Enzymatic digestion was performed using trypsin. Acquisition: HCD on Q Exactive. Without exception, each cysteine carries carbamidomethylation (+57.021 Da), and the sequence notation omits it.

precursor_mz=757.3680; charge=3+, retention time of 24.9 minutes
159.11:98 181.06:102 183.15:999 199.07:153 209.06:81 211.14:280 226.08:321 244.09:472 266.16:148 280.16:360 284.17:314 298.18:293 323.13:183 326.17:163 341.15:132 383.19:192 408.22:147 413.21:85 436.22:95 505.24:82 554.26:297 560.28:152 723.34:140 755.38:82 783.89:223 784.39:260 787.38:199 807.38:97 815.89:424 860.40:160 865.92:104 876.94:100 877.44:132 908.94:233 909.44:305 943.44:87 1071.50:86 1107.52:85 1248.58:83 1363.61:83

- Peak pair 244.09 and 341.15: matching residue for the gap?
  The gap equals 97.06 and corresponds to proline (P), which has a residue mass of 97.05.

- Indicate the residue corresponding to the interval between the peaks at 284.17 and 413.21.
  They sit 129.04 apart, and that matches glutamate (E) (residue mass 129.04).

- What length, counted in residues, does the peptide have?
  Length: 19 residues.

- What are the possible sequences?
  * ENPISVGPLDLQM[Oxidation]HYFEHK | 0.99

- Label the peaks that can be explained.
  m/z 226.08: b2-H2O
m/z 244.09: b2
m/z 266.16: y2-H2O
m/z 280.16: int. PIS-H2O
m/z 284.17: y2
m/z 298.18: int. PIS
m/z 323.13: b3-H2O
m/z 326.17: int. PLD
m/z 341.15: b3
m/z 383.19: int. GPLD
m/z 413.21: y3
m/z 436.22: b4-H2O
m/z 560.28: y4
m/z 723.34: y5
m/z 755.38: y12-CH4SO^2
m/z 783.89: y13-CH4SO^2
m/z 784.39: y13-CH4SO^2 isotope
m/z 787.38: y12^2
m/z 807.38: y13-NH3^2
m/z 815.89: y13^2
m/z 860.40: y6
m/z 876.94: y15-CH4SO^2
m/z 877.44: y15-CH4SO^2 isotope
m/z 908.94: y15^2
m/z 909.44: y15^2 isotope
m/z 943.44: y7-CH4SO
m/z 1071.50: y8-CH4SO
m/z 1248.58: y9
m/z 1363.61: y10

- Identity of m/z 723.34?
  The identity of the m/z 723.34 peak is y5: the last 5 residues (YFEHK), charge 1+.